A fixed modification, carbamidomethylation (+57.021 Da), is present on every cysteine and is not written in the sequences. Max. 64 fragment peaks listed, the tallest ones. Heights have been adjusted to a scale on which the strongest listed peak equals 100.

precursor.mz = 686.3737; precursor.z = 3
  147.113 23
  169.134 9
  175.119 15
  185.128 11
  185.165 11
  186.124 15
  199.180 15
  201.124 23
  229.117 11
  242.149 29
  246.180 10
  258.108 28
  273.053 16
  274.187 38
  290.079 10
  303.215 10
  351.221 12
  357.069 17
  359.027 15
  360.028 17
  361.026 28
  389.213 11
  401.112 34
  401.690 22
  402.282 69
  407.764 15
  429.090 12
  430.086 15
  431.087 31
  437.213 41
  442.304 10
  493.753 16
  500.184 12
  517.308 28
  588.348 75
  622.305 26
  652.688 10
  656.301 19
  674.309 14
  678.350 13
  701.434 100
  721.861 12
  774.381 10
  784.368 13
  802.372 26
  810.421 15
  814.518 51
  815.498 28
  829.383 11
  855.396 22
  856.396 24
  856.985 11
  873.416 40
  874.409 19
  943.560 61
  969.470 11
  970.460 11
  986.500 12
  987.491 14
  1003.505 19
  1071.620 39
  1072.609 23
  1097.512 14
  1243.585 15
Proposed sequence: TPM[+15.9949]NTLQALQELIADVRK - very likely, 95%
Chemical formula: C88H153N25O29S | Monoisotopic mass: 2056.0987 Da | Explained intensity: 53% | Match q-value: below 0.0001 | From protein: Carboxylesterase (BATR1942_14775, A0ABN3ZEH5) | Species: Bacillus atrophaeus | Order taken from the database: T1-L6
Interpreted peaks:
147.113: y1
185.128: internal-AL
242.149: internal-LQ
258.108: internal-QE
303.215: y2
351.221: y6^2
402.282: y3
407.764: y7^2
517.308: y4
588.348: y5
656.301: b6-H2O
674.309: b6
701.434: y6
774.381: a7
784.368: b7-H2O
802.372: b7
814.518: y7
855.396: b8-H2O
856.396: b8-NH3
873.416: b8
943.560: y8
969.470: b9-NH3
986.500: b9
1071.620: y9
1243.585: b11

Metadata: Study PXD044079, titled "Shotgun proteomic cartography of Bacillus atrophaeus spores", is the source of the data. Taxonomy: Bacillus atrophaeus ATCC 9372. Proteolytic enzyme: trypsin. Analysis was carried out on Q Exactive HF.